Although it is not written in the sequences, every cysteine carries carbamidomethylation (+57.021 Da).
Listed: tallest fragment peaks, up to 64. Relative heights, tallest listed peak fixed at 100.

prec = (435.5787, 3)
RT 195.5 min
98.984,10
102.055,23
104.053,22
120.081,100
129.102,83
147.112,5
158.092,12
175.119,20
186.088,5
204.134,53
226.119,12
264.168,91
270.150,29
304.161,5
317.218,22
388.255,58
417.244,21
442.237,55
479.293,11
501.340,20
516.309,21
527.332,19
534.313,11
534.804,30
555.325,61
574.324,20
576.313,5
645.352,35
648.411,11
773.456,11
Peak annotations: 147.112: y1; 204.134: y2; 317.218: y3; 388.255: y4; 501.340: y5; 648.411: y6; 186.088: b2; 129.102: y1-H2O; 158.092: a2; 102.055: imm E; 120.081: imm F
Putative peptide: NAATLGEFLALGK
Match probability: 0.99
Could also be: none close
Modified residues: none
Mass error: +0.5 ppm
Bonds covered: 7 of 12
Species: Pseudomonas putida
Neutral mass: 1303.714 Da
Stretches of unproven order: N1-A2, A3-E7
Apparently also in the isolation window: GLRDLPQALKEVLER/4 at m/z 435.01, with 175.119: y1; 304.161: y2; 417.244: y3; 442.237: b4; 555.325: b5; 645.352: y5; 773.456: y6

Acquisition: Organism(s): Pseudomonas putida KT2440. Conditions of this sample: strain: PaW85 (KT2440 isogenic); material: whole cells; genotype: truA deletion; medium: M9 glucose + casamino acids; time: mid-log phase. Protein cleavage by trypsin. The mass spectrometer used for acquisition was LTQ Orbitrap XL.